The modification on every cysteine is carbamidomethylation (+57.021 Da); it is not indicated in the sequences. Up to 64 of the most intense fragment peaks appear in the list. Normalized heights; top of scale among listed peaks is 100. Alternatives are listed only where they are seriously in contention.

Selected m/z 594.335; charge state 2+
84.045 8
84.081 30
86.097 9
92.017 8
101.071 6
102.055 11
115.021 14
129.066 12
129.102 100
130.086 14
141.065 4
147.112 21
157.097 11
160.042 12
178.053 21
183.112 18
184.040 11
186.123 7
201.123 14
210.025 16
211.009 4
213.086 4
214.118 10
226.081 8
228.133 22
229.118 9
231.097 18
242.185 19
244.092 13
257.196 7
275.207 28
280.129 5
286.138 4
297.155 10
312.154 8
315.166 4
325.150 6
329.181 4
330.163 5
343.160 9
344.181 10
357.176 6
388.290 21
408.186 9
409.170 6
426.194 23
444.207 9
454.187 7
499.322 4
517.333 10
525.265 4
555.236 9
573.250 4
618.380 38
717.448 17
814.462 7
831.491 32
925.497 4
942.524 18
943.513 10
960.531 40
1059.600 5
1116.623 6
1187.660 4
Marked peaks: 129.102 y1-H2O, 960.531 y8, 618.380 y5, 831.491 y7, 84.081 imm(K-NH3), 275.207 y2, 228.133 b3, 388.290 y3, 147.112 y1, 942.524 y8-H2O, 717.448 y6, 130.086 y1-NH3, 129.066 b2, 102.055 imm(E), 943.513 y8-NH3, 297.155 internal-NVT-H2O, 344.181 internal-TEL, 517.333 y4, 86.097 imm(L/I), 444.207 internal-ENVT, 343.160 internal-VEN, 84.045 imm(E-H2O), 312.154 internal-VTE-H2O, 814.462 y7-NH3, 454.187 b5-NH3, 257.196 y2-H2O, 101.071 a2, 1116.623 y10, 357.176 b4, 325.150 internal-VEN-H2O, 1059.600 y9, 330.163 internal-VTE, 286.138 internal-GVE, 329.181 a4, 315.166 internal-NVT, 499.322 y4-H2O, 1187.660 parent
Peptide candidates:
- AGVENVTELKK [almost certain, 99%]
PTMs: none | Calculated monoisotopic mass: 1186.6558 Da | Matched intensity: 66% | Backbone bonds with an ion: 10 of 10 | Cleavage: one end was not made by the enzyme | Residues the ladder does not order: none

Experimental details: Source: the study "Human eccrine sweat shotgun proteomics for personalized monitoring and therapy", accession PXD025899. Taxon: Homo sapiens. Experimental condition: material: eccrine sweat; clinical group: healthy. Protease: trypsin. The instrument was Q Exactive Plus. Charge deconvolution was applied to those fragments whose charge was readable.